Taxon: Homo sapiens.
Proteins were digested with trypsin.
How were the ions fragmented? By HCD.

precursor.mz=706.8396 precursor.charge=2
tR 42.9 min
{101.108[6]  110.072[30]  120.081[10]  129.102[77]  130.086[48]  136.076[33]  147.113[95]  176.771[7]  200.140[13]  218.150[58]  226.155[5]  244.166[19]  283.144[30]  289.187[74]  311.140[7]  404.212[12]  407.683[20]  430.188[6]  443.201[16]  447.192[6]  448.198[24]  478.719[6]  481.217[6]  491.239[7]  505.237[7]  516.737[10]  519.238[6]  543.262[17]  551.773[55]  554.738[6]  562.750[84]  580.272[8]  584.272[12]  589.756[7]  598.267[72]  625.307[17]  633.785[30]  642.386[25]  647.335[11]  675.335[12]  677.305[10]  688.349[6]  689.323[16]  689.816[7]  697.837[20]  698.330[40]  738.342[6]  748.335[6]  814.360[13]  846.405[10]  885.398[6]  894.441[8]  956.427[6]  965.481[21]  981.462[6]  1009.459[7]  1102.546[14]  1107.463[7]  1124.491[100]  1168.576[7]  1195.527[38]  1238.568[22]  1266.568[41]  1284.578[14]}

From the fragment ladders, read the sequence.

From precursor m/z 706.8396 and charge 2+, the neutral mass comes to 1411.665 Da.

The y ions, taken from the C-terminus, build up from water plus a proton (19.018):
y1 147.113: +128.095 = K
y2 218.150: +71.037 = A
y3 289.187: +71.037 = A
y4 404.212: +115.025 = D
y ion 738.342: +334.130 = an unresolved gap
y ion 894.441: +156.099 = R
y ion 965.481: +71.040 = A
y ion 1102.546: +137.065 = H
The whole peptide (MH+) lies 310.13 above the last y ion, matching perhaps F + Y (order unknown)

b ions read from the N-terminal end; the starting point is a proton (1.007):
b2 311.140: +310.133 = perhaps F + Y (order unknown)
b3 448.198: +137.058 = H
b4 519.238: +71.040 = A
b5 675.335: +156.097 = R
b7 846.405: +171.070 = perhaps G + N (order unknown)
b8 1009.459: +163.054 = Y
b9 1124.491: +115.032 = D
b10 1195.527: +71.036 = A
b11 1266.568: +71.041 = A
Gap between the last b ion and the whole peptide (MH+, less water): 128.09 = K

Partial sequence: [310.133 Da]HAR[171.070 Da]YDAAK.

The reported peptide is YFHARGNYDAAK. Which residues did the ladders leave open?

310.133 Da is YF, whose residues add up to 310.132.
171.070 Da is GN, whose residues add up to 171.064.
The whole peptide comes to 1411.663 Da, against 1411.665 measured.

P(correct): 0.99
Peak annotations: 147.113: y1; 218.150: y2; 289.187: y3; 404.212: y4; 738.342: y7; 894.441: y8; 965.481: y9; 1102.546: y10; 551.773: y10++; 625.307: y11++; 311.140: b2; 448.198: b3; 519.238: b4; 675.335: b5; 846.405: b7; 1009.459: b8; 505.237: b8++; 1124.491: b9; 562.750: b9++; 1195.527: b10; 598.267: b10++; 1266.568: b11; 633.785: b11++; 129.102: y1-H2O; 130.086: y1-NH3; 200.140: y2-H2O; 543.262: y10-NH3++; 430.188: b3-H2O; 1107.463: b9-NH3; 589.756: b10-NH3++; 283.144: a2; 491.239: a4; 1238.568: a11; 697.837: prec-H2O++; 698.330: prec-NH3++; 101.108: K immonium; 110.072: H immonium; 120.081: F immonium; 136.076: Y immonium